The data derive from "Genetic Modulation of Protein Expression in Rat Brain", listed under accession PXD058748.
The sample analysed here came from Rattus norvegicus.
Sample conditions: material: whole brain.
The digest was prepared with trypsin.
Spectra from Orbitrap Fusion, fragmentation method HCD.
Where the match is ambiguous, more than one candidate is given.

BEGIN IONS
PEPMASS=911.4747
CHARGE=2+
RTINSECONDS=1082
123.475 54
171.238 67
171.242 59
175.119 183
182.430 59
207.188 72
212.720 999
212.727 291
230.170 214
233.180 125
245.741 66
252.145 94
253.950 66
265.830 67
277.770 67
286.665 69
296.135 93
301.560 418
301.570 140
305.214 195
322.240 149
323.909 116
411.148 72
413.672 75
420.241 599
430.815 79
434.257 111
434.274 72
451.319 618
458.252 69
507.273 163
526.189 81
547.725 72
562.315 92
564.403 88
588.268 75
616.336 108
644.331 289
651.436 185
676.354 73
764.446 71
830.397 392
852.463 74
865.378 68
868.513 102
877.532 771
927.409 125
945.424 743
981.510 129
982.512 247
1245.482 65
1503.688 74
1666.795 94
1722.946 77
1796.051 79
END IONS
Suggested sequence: (tmtpro)-DSHADDPESIK(tmtpro)
Probability: 0.99
Other contenders: none found
Modified residues: a TMTpro tag on the N-terminus and a TMTpro tag on K11; Formula: C65[13C]14H126N16[15N]4O28; Monoisotopic mass: 1820.9402 Da; Error: -2.9 ppm; Intensity explained: 45%; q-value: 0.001; Observed mass: 1820.935 Da; Order not shown by the fragments: A4-D5, P7-E8
Annotation:
451.319,y1
564.403,y2
651.436,y3
877.532,y5
420.241,b1
507.273,b2
644.331,b3
830.397,b5
945.424,b6
927.409,b6-H2O
616.336,a3
296.135,int SHA
305.214,cleaved tag